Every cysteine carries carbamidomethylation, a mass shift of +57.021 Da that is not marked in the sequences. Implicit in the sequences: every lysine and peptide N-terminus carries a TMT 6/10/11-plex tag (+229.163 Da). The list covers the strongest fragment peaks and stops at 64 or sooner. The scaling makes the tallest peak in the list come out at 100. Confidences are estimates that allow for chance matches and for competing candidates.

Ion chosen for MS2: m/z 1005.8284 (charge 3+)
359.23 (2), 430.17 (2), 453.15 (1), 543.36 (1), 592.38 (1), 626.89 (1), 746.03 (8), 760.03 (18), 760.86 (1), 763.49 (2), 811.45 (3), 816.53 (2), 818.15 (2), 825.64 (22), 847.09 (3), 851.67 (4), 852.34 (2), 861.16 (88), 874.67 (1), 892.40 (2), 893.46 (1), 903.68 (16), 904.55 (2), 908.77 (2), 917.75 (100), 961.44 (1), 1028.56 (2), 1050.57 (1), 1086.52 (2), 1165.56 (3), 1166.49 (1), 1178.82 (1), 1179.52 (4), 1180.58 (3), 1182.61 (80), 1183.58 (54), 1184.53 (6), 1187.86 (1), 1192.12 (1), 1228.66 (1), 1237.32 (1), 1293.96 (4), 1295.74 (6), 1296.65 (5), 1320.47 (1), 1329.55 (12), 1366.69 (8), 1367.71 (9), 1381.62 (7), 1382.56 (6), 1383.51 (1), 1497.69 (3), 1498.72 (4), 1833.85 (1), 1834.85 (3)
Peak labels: b15(2+) = 917.75; b14(2+) = 861.16; y12 = 1182.61; y12 M+1 = 1183.58; b13(2+) = 825.64; b12(2+) = 760.03; y26(2+) or b24(2+) = 1329.55; y14 = 1366.69; b11 = 1381.62; y13 = 1295.74; b11 M+1 = 1382.56; y13 M+1 = 1296.65; b9 = 1179.52; y12-17 = 1165.56; b9 M+1 = 1180.58; y15 = 1497.69; b13-18(2+) = 816.53; b6 = 892.40; y4 = 430.17; y10 = 1028.56; b15 = 1833.85; b6 M+1 = 893.46; y12-17 M+1 = 1166.49
Peptide: ETGFVESAESDHMAIPGGNQSVLAPSR [firm]
Modified residues: only the fixed ones; Monoisotopic mass: 3014.4607 Da; Precursor mass error: +0.9 ppm; Bonds covered: 9 of 26; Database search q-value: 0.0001; Protein match: Germinal-center associated nuclear protein (MCM3AP, O60318); Species: Homo sapiens; Neutral mass: 3014.463 Da; Residues the ladder does not order: E1-E6, S7-E9, S10-D11, P16-G17, G18-L23, A24-R27

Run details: Sample source (organism): Homo sapiens. Digestion protease: trypsin. For these measurements the instrument was Orbitrap Fusion Lumos and fragmentation was done by CID. Fragments were measured at unit resolution, so match them within 0.5 m/z.